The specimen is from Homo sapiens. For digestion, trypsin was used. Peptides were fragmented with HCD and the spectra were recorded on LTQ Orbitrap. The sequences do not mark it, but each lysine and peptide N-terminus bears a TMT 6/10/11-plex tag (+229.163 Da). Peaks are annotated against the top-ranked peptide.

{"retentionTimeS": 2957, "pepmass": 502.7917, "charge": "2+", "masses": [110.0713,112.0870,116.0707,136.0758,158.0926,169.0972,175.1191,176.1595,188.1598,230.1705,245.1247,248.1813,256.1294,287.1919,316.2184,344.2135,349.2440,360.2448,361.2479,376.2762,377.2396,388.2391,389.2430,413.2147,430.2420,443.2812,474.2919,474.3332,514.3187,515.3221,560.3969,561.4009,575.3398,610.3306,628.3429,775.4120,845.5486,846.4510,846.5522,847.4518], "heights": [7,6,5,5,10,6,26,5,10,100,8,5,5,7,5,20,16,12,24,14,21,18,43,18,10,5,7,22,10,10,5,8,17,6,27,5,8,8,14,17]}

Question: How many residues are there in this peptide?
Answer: 7 amino acid residues.

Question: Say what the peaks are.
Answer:
112.0870 → Imm-R-NH3
158.0926 → y(1)-NH3
175.1191 → y(1)
230.1705 → whole tag
245.1247 → y(2)-NH3
256.1294 → PAS internal
349.2440 → a(1)
377.2396 → b(1)
413.2147 → y(4)-NH3
430.2420 → y(4)
474.2919 → b(2)
575.3398 → b(3)
610.3306 → y(6)-H2O
628.3429 → y(6)

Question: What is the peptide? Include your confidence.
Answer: FPTPASR
Probability correct: 0.90
Other contenders: n/a

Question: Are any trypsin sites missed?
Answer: It has none.

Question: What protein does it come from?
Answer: Transcription initiation factor TFIID subunit 2 (TAF2, Q6P1X5), residues 672 to 678.